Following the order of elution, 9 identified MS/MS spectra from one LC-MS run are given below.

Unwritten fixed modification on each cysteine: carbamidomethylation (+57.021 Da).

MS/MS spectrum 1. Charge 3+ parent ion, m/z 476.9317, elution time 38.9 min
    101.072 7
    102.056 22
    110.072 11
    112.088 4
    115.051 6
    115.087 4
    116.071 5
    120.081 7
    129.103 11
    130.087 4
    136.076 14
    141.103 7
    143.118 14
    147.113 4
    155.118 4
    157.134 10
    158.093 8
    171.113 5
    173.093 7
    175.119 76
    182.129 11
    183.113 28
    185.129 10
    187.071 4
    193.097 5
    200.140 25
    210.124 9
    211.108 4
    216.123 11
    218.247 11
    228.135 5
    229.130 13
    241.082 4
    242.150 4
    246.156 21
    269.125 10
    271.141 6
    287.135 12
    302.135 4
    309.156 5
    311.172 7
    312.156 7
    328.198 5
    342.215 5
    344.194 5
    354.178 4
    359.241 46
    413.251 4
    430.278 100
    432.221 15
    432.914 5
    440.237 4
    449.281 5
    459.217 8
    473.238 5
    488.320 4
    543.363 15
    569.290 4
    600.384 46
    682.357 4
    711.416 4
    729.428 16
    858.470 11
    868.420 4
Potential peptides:
  QVTK[GG]EEGLALAR 99%
Mass error: +0.0 ppm
Matched intensity: 68%
Bonds covered: 9 of 11
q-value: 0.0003
What each peak is:
    101.072 7 a1
    102.056 22 immonium E
    110.072 11 ?
    112.088 4 immonium R-NH3
    115.051 6 ?
    115.087 4 ?
    116.071 5 ?
    120.081 7 ?
    129.103 11 ?
    130.087 4 ?
    136.076 14 ?
    141.103 7 ?
    143.118 14 int(GL-CO)
    147.113 4 ?
    155.118 4 ?
    157.134 10 int(LA-CO)
    158.093 8 y1-NH3
    171.113 5 int(GL)
    173.093 7 ?
    175.119 76 y1
    182.129 11 ?
    183.113 28 ?
    185.129 10 int(LA)
    187.071 4 int(EG)
    193.097 5 ?
    200.140 25 a2
    210.124 9 b2-H2O
    211.108 4 b2-NH3
    216.123 11 ?
    218.247 11 ?
    228.135 5 b2
    229.130 13 y2-NH3
    241.082 4 ?
    242.150 4 int(GLA)
    246.156 21 y2
    269.125 10 ?
    271.141 6 ?
    287.135 12 ?
    302.135 4 ?
    309.156 5 ?
    311.172 7 b3-H2O
    312.156 7 b3-NH3
    328.198 5 ?
    342.215 5 y3-NH3
    344.194 5 int(TK[GG])
    354.178 4 ?
    359.241 46 y3
    413.251 4 y4-NH3
    430.278 100 y4
    432.221 15 ?
    432.914 5 ?
    440.237 4 ?
    449.281 5 ?
    459.217 8 ?
    473.238 5 int(TK[GG]E)
    488.320 4 ?
    543.363 15 y5
    569.290 4 ?
    600.384 46 y6
    682.357 4 b5-H2O
    711.416 4 y7-H2O
    729.428 16 y7
    858.470 11 y8
    868.420 4 b7-H2O

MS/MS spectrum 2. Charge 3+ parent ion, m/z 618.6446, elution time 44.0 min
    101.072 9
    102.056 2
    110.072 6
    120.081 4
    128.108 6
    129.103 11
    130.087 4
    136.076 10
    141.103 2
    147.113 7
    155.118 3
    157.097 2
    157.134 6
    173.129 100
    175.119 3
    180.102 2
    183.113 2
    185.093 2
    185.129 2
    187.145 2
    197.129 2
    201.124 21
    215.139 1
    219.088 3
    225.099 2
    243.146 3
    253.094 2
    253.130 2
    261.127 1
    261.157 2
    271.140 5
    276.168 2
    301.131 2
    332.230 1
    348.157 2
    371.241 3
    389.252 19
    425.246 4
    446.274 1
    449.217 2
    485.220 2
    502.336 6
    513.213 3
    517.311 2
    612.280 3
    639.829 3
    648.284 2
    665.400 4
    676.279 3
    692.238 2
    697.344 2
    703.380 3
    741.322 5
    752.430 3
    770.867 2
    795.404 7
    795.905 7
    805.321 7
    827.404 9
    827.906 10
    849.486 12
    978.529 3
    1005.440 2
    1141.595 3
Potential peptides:
  TVLM[Oxidation]DHYEPSYIK[GG]K 99%
Mass error: +4.9 ppm
Matched intensity: 76%
Bonds covered: 12 of 13
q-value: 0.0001
What each peak is:
    101.072 9 ?
    102.056 2 immonium E
    110.072 6 immonium H
    120.081 4 ?
    128.108 6 ?
    129.103 11 y1-H2O
    130.087 4 y1-NH3
    136.076 10 immonium Y
    141.103 2 ?
    147.113 7 y1
    155.118 3 ?
    157.097 2 int(PS-CO)
    157.134 6 ?
    173.129 100 a2
    175.119 3 ?
    180.102 2 ?
    183.113 2 b2-H2O
    185.093 2 int(PS)
    185.129 2 ?
    187.145 2 ?
    197.129 2 ?
    201.124 21 b2
    215.139 1 ?
    219.088 3 ?
    225.099 2 int(DH-CO)
    243.146 3 ?
    253.094 2 int(DH)
    253.130 2 ?
    261.127 1 int(LM[Oxidation])
    261.157 2 ?
    271.140 5 ?
    276.168 2 ?
    301.131 2 int(HY)
    332.230 1 ?
    348.157 2 int(PSY)
    371.241 3 y2-H2O
    389.252 19 y2
    425.246 4 y6++
    446.274 1 ?
    449.217 2 ?
    485.220 2 ?
    502.336 6 y3
    513.213 3 int(LM[Oxidation]DH)
    517.311 2 ?
    612.280 3 ?
    639.829 3 y9++
    648.284 2 ?
    665.400 4 y4
    676.279 3 ?
    692.238 2 ?
    697.344 2 y10++
    703.380 3 int(PSYIK[GG])
    741.322 5 ?
    752.430 3 y5
    770.867 2 y11++
    795.404 7 y12-CH4SO++
    795.905 7 y12-CH4SO++ iso1
    805.321 7 ?
    827.404 9 y12++
    827.906 10 y12++ iso1
    849.486 12 y6
    978.529 3 y7
    1005.440 2 b8
    1141.595 3 y8

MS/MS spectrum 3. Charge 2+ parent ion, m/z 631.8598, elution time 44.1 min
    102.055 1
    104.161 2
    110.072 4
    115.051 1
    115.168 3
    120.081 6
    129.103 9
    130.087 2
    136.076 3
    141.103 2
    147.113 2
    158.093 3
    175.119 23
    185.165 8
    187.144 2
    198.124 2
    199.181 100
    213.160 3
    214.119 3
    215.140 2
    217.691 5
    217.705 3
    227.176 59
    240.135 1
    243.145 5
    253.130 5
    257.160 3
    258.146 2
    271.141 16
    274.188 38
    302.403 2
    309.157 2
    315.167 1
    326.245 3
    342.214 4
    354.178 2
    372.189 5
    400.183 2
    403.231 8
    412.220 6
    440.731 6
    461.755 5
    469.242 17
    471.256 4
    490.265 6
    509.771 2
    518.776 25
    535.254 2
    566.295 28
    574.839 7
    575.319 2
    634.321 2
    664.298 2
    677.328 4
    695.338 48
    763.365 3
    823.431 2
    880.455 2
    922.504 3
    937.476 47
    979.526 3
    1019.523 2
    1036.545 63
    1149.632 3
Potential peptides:
  LIVK[GG]EYEVR 99%
Mass error: +1.6 ppm
Matched intensity: 80%
Bonds covered: 8 of 8
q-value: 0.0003
What each peak is:
    102.055 1 immonium E
    104.161 2 ?
    110.072 4 ?
    115.051 1 ?
    115.168 3 ?
    120.081 6 ?
    129.103 9 ?
    130.087 2 ?
    136.076 3 immonium Y
    141.103 2 ?
    147.113 2 ?
    158.093 3 y1-NH3
    175.119 23 y1
    185.165 8 int(IV-CO)
    187.144 2 ?
    198.124 2 ?
    199.181 100 a2
    213.160 3 int(IV)
    214.119 3 ?
    215.140 2 ?
    217.691 5 ?
    217.705 3 ?
    227.176 59 b2
    240.135 1 ?
    243.145 5 ?
    253.130 5 ?
    257.160 3 y2-NH3
    258.146 2 ?
    271.141 16 ?
    274.188 38 y2
    302.403 2 ?
    309.157 2 ?
    315.167 1 ?
    326.245 3 b3
    342.214 4 int(VK[GG])
    354.178 2 int(K[GG]E-H2O)
    372.189 5 int(K[GG]E)
    400.183 2 ?
    403.231 8 y3
    412.220 6 ?
    440.731 6 ?
    461.755 5 ?
    469.242 17 y6++
    471.256 4 int(VK[GG]E)
    490.265 6 ?
    509.771 2 y7-H2O++
    518.776 25 y7++
    535.254 2 int(K[GG]EY)
    566.295 28 y4
    574.839 7 ?
    575.319 2 y8++
    634.321 2 int(VK[GG]EY)
    664.298 2 int(K[GG]EYE)
    677.328 4 y5-H2O
    695.338 48 y5
    763.365 3 ?
    823.431 2 ?
    880.455 2 ?
    922.504 3 ?
    937.476 47 y6
    979.526 3 ?
    1019.523 2 y7-NH3
    1036.545 63 y7
    1149.632 3 y8

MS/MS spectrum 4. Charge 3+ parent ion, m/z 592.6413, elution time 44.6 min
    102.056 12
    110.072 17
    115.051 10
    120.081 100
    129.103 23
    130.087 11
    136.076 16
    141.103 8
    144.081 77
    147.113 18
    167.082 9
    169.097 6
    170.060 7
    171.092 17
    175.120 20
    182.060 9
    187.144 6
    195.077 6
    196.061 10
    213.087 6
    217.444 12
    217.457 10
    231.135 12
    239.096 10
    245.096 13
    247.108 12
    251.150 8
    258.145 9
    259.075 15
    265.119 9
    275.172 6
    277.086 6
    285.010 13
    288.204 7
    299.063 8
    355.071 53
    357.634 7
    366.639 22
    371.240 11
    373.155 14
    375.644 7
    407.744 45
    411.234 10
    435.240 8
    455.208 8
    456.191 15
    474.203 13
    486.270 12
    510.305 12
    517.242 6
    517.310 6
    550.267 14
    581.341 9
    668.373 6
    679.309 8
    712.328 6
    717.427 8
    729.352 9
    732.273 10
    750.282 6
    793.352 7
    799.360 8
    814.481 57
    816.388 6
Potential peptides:
  EM[Oxidation]PM[Oxidation]QTLVPAK[GG]VASK 90%
Mass error: +3.6 ppm
Matched intensity: 31%
Bonds covered: 5 of 14
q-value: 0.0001
What each peak is:
    102.056 12 a1
    110.072 17 ?
    115.051 10 ?
    120.081 100 ?
    129.103 23 y1-H2O
    130.087 11 y1-NH3
    136.076 16 ?
    141.103 8 ?
    144.081 77 ?
    147.113 18 y1
    167.082 9 ?
    169.097 6 ?
    170.060 7 ?
    171.092 17 ?
    175.120 20 ?
    182.060 9 ?
    187.144 6 ?
    195.077 6 ?
    196.061 10 ?
    213.087 6 b2-CH4SO
    217.444 12 ?
    217.457 10 ?
    231.135 12 ?
    239.096 10 ?
    245.096 13 ?
    247.108 12 ?
    251.150 8 ?
    258.145 9 int(VAS)
    259.075 15 b2-H2O
    265.119 9 ?
    275.172 6 ?
    277.086 6 b2
    285.010 13 ?
    288.204 7 ?
    299.063 8 ?
    355.071 53 ?
    357.634 7 ?
    366.639 22 ?
    371.240 11 ?
    373.155 14 int(PM[Oxidation]Q)
    375.644 7 ?
    407.744 45 y7++
    411.234 10 int(PAK[GG])
    435.240 8 ?
    455.208 8 ?
    456.191 15 ?
    474.203 13 int(PM[Oxidation]QT)
    486.270 12 ?
    510.305 12 int(VPAK[GG])
    517.242 6 ?
    517.310 6 ?
    550.267 14 ?
    581.341 9 int(PAK[GG]VA)
    668.373 6 int(PAK[GG]VAS)
    679.309 8 ?
    712.328 6 ?
    717.427 8 y6
    729.352 9 ?
    732.273 10 b6-H2O
    750.282 6 b6
    793.352 7 ?
    799.360 8 ?
    814.481 57 y7
    816.388 6 ?

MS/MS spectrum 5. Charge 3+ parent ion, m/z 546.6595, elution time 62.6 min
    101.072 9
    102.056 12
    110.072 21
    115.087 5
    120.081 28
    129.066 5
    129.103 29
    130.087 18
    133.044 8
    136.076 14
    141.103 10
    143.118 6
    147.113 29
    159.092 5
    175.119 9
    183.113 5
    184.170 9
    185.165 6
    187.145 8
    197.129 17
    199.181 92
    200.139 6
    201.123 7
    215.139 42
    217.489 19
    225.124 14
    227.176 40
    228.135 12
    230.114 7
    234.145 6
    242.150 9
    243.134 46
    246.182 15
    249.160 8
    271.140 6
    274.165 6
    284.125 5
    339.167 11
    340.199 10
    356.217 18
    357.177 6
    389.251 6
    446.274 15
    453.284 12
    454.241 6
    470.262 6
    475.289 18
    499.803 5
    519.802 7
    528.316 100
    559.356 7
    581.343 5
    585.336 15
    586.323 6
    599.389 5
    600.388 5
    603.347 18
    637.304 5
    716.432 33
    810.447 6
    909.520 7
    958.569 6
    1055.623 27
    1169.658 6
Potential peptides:
  ILEINPK[GG]LQTQVK 99%
Mass error: +3.3 ppm
Matched intensity: 72%
Bonds covered: 10 of 12
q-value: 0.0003
What each peak is:
    101.072 9 immonium Q
    102.056 12 immonium E
    110.072 21 ?
    115.087 5 ?
    120.081 28 ?
    129.066 5 ?
    129.103 29 y1-H2O
    130.087 18 y1-NH3
    133.044 8 ?
    136.076 14 ?
    141.103 10 ?
    143.118 6 ?
    147.113 29 y1
    159.092 5 ?
    175.119 9 ?
    183.113 5 ?
    184.170 9 ?
    185.165 6 ?
    187.145 8 ?
    197.129 17 ?
    199.181 92 a2
    200.139 6 int(IN-CO)
    201.123 7 ?
    215.139 42 int(LE-CO)
    217.489 19 ?
    225.124 14 int(LE-H2O)
    227.176 40 b2
    228.135 12 int(IN)
    230.114 7 int(QT)
    234.145 6 ?
    242.150 9 int(LQ)
    243.134 46 int(LE)
    246.182 15 y2
    249.160 8 ?
    271.140 6 ?
    274.165 6 ?
    284.125 5 ?
    339.167 11 int(EIN-H2O)
    340.199 10 int(PK[GG])
    356.217 18 b3
    357.177 6 int(EIN)
    389.251 6 ?
    446.274 15 ?
    453.284 12 int(PK[GG]L)
    454.241 6 int(NPK[GG])
    470.262 6 int(LEIN)
    475.289 18 y4
    499.803 5 ?
    519.802 7 y8-NH3++
    528.316 100 y8++
    559.356 7 ?
    581.343 5 int(PK[GG]LQ)
    585.336 15 y9++
    586.323 6 y5-NH3
    599.389 5 ?
    600.388 5 ?
    603.347 18 y5
    637.304 5 ?
    716.432 33 y6
    810.447 6 int(PK[GG]LQTQ)
    909.520 7 ?
    958.569 6 y7
    1055.623 27 y8
    1169.658 6 y9

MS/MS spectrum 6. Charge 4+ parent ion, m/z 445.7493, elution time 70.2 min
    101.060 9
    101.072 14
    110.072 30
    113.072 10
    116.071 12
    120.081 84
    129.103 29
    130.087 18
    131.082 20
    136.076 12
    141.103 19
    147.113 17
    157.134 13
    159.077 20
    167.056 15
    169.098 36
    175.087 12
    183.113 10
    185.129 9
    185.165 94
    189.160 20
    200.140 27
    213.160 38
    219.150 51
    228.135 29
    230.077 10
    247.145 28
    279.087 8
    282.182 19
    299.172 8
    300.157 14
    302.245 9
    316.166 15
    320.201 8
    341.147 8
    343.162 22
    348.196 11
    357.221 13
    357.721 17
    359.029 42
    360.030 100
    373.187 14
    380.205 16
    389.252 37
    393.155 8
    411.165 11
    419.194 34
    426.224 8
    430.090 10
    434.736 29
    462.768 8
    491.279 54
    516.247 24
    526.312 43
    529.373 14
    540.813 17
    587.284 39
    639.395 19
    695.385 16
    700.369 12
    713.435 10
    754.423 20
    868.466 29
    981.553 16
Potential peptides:
  FVGDPALVLNDIHK[GG]K 99%
Mass error: +0.1 ppm
Matched intensity: 67%
Bonds covered: 12 of 14
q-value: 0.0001
What each peak is:
    101.060 9 ?
    101.072 14 ?
    110.072 30 immonium H
    113.072 10 ?
    116.071 12 ?
    120.081 84 immonium F
    129.103 29 y1-H2O
    130.087 18 y1-NH3
    131.082 20 ?
    136.076 12 ?
    141.103 19 int(PA-CO)
    147.113 17 y1
    157.134 13 int(AL-CO)
    159.077 20 ?
    167.056 15 ?
    169.098 36 int(PA)
    175.087 12 ?
    183.113 10 ?
    185.129 9 int(AL)
    185.165 94 int(LV-CO)
    189.160 20 ?
    200.140 27 int(LN-CO)
    213.160 38 int(LV)
    219.150 51 a2
    228.135 29 int(LN)
    230.077 10 int(ND)
    247.145 28 b2
    279.087 8 ?
    282.182 19 int(PAL)
    299.172 8 ?
    300.157 14 ?
    302.245 9 ?
    316.166 15 ?
    320.201 8 y4++
    341.147 8 int(GDPA)
    343.162 22 int(LND)
    348.196 11 ?
    357.221 13 ?
    357.721 17 ?
    359.029 42 ?
    360.030 100 ?
    373.187 14 ?
    380.205 16 int(HK[GG])
    389.252 37 y2
    393.155 8 ?
    411.165 11 ?
    419.194 34 b4
    426.224 8 y6-NH3++
    430.090 10 ?
    434.736 29 y6++
    462.768 8 ?
    491.279 54 y7++
    516.247 24 b5
    526.312 43 y3
    529.373 14 ?
    540.813 17 y8++
    587.284 39 b6
    639.395 19 y4
    695.385 16 ?
    700.369 12 b7
    713.435 10 ?
    754.423 20 y5
    868.466 29 y6
    981.553 16 y7

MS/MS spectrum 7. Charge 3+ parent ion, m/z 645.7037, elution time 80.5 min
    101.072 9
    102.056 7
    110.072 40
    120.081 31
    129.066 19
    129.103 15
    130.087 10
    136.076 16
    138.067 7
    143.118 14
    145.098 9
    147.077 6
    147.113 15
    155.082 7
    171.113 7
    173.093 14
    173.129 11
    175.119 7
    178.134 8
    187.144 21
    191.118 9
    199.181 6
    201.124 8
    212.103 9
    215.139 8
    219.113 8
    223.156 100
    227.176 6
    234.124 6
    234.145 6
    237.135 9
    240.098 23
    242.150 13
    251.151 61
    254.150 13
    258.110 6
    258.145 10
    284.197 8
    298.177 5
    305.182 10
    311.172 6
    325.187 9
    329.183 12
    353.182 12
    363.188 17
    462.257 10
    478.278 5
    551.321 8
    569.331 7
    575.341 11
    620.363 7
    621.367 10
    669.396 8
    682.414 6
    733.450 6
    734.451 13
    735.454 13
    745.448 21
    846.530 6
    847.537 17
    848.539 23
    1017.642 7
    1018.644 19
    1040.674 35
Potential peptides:
  EQLQVHIQTIGILVSEK 90%
Mass error: +2.9 ppm
Matched intensity: 27%
Bonds covered: 7 of 16
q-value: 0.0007
What each peak is:
    101.072 9 immonium Q
    102.056 7 a1
    110.072 40 immonium H
    120.081 31 ?
    129.066 19 ?
    129.103 15 y1-H2O
    130.087 10 y1-NH3
    136.076 16 ?
    138.067 7 ?
    143.118 14 ?
    145.098 9 ?
    147.077 6 ?
    147.113 15 y1
    155.082 7 ?
    171.113 7 ?
    173.093 14 y3-H2O++
    173.129 11 ?
    175.119 7 ?
    178.134 8 ?
    187.144 21 ?
    191.118 9 ?
    199.181 6 ?
    201.124 8 ?
    212.103 9 ?
    215.139 8 ?
    219.113 8 ?
    223.156 100 ?
    227.176 6 ?
    234.124 6 ?
    234.145 6 ?
    237.135 9 ?
    240.098 23 b2-H2O
    242.150 13 ?
    251.151 61 ?
    254.150 13 ?
    258.110 6 b2
    258.145 10 y2-H2O
    284.197 8 int(IGI)
    298.177 5 ?
    305.182 10 ?
    311.172 6 ?
    325.187 9 ?
    329.183 12 ?
    353.182 12 b3-H2O
    363.188 17 y3
    462.257 10 y4
    478.278 5 int(LQVH)
    551.321 8 ?
    569.331 7 ?
    575.341 11 y5
    620.363 7 ?
    621.367 10 ?
    669.396 8 y12++
    682.414 6 ?
    733.450 6 ?
    734.451 13 ?
    735.454 13 ?
    745.448 21 y7
    846.530 6 ?
    847.537 17 ?
    848.539 23 ?
    1017.642 7 ?
    1018.644 19 ?
    1040.674 35 ?
Probably co-isolated: ATVGILITTIASK (2+, m/z 644.40): y2 234.15, y3 305.18, b4 329.18, y6 620.36, y7 733.45, y8 846.53

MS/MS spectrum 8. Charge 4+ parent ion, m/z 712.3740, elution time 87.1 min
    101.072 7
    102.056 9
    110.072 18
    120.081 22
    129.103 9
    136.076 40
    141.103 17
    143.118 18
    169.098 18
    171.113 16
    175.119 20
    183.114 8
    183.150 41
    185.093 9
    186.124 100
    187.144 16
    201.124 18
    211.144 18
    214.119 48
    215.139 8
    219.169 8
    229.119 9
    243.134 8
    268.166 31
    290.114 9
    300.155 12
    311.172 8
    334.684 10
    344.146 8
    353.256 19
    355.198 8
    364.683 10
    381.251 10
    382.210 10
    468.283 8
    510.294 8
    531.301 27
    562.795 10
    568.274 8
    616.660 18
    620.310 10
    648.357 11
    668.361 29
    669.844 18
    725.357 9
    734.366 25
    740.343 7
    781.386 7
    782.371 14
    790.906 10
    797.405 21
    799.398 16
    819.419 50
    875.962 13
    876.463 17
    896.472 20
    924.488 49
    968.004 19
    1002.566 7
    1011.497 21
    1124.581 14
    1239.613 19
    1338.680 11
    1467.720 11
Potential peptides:
  NVGESVAAALSPLGIEVDIDVEHGGK[GG]R 99%
Mass error: +3.5 ppm
Matched intensity: 80%
Bonds covered: 17 of 26
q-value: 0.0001
What each peak is:
    101.072 7 ?
    102.056 9 immonium E
    110.072 18 immonium H
    120.081 22 ?
    129.103 9 ?
    136.076 40 ?
    141.103 17 ?
    143.118 18 int(VA-CO)
    169.098 18 ?
    171.113 16 int(VA)
    175.119 20 y1
    183.114 8 int(LS-H2O)
    183.150 41 int(PL-CO)
    185.093 9 int(SP)
    186.124 100 a2
    187.144 16 ?
    201.124 18 int(LS)
    211.144 18 int(PL)
    214.119 48 b2
    215.139 8 int(IE-CO)
    219.169 8 ?
    229.119 9 int(EV)
    243.134 8 int(IE)
    268.166 31 int(PLG)
    290.114 9 ?
    300.155 12 int(GIE)
    311.172 8 ?
    334.684 10 y5++
    344.146 8 int(EVD)
    353.256 19 ?
    355.198 8 int(SPLG)
    364.683 10 ?
    381.251 10 int(PLGI)
    382.210 10 ?
    468.283 8 ?
    510.294 8 int(PLGIE)
    531.301 27 y4
    562.795 10 y9++
    568.274 8 b6-H2O
    616.660 18 y16+++
    620.310 10 y10++
    648.357 11 ?
    668.361 29 y5
    669.844 18 y11++
    725.357 9 y12-H2O++
    734.366 25 y12++
    740.343 7 ?
    781.386 7 b9-H2O
    782.371 14 b9-NH3
    790.906 10 y13++
    797.405 21 y6
    799.398 16 b9
    819.419 50 y14++
    875.962 13 y15++
    876.463 17 y15++ iso1
    896.472 20 y7
    924.488 49 y16++
    968.004 19 y17++
    1002.566 7 ?
    1011.497 21 y8
    1124.581 14 y9
    1239.613 19 y10
    1338.680 11 y11
    1467.720 11 y12

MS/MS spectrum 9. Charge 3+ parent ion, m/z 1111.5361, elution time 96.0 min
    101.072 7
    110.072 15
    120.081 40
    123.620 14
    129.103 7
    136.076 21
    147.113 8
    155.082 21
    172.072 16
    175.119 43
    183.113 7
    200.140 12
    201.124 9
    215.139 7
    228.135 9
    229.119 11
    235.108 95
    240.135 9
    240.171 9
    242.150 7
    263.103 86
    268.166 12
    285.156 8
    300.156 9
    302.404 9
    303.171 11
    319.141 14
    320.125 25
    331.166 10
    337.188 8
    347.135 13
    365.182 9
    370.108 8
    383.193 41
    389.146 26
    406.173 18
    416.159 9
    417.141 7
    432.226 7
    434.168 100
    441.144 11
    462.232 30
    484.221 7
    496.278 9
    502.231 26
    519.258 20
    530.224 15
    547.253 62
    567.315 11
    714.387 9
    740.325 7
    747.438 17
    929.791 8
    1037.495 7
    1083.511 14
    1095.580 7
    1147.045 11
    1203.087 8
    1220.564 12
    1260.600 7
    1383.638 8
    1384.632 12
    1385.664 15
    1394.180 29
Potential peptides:
  DFGNIPGIDLAFIENGYIYHTK[GG]YDTADR 90%
Mass error: +2.4 ppm
Matched intensity: 72%
Bonds covered: 10 of 27
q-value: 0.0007
What each peak is:
    101.072 7 ?
    110.072 15 immonium H
    120.081 40 immonium F
    123.620 14 ?
    129.103 7 ?
    136.076 21 immonium Y
    147.113 8 ?
    155.082 21 int(PG)
    172.072 16 int(GN)
    175.119 43 y1
    183.113 7 ?
    200.140 12 int(NI-CO)
    201.124 9 int(ID-CO)
    215.139 7 ?
    228.135 9 int(NI)
    229.119 11 int(ID)
    235.108 95 a2
    240.135 9 ?
    240.171 9 ?
    242.150 7 ?
    263.103 86 b2
    268.166 12 int(IPG)
    285.156 8 int(GNI)
    300.156 9 int(DLA)
    302.404 9 ?
    303.171 11 ?
    319.141 14 int(FGN)
    320.125 25 b3
    331.166 10 ?
    337.188 8 ?
    347.135 13 ?
    365.182 9 ?
    370.108 8 ?
    383.193 41 int(PGID)
    389.146 26 ?
    406.173 18 a4
    416.159 9 b4-H2O
    417.141 7 b4-NH3
    432.226 7 int(FGNI)
    434.168 100 b4
    441.144 11 ?
    462.232 30 y4
    484.221 7 ?
    496.278 9 int(PGIDL)
    502.231 26 ?
    519.258 20 a5
    530.224 15 b5-NH3
    547.253 62 b5
    567.315 11 int(PGIDLA)
    714.387 9 ?
    740.325 7 y6
    747.438 17 ?
    929.791 8 ?
    1037.495 7 ?
    1083.511 14 y8
    1095.580 7 ?
    1147.045 11 ?
    1203.087 8 ?
    1220.564 12 y9
    1260.600 7 ?
    1383.638 8 y10
    1384.632 12 y10 iso1
    1385.664 15 ?
    1394.180 29 ?

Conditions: The sample is from Homo sapiens. The study develops a data-independent acquisition workflow for antibody-enriched diGly (ubiquitin remnant) peptides and applies it to TNF signaling and the circadian ubiquitinome in human cell lines. The sample: strain: U2OS; material: cells; treatment: MG132 (proteasome inhibitor); dose: 10 µM; time: 4 h; medium: DMEM with 10% fetal bovine serum; extract: diGly (K-ε-GG) antibody enrichment; fraction: pool P2. Proteolysis was carried out with trypsin. Fragment spectra were generated by HCD and measured on Q Exactive.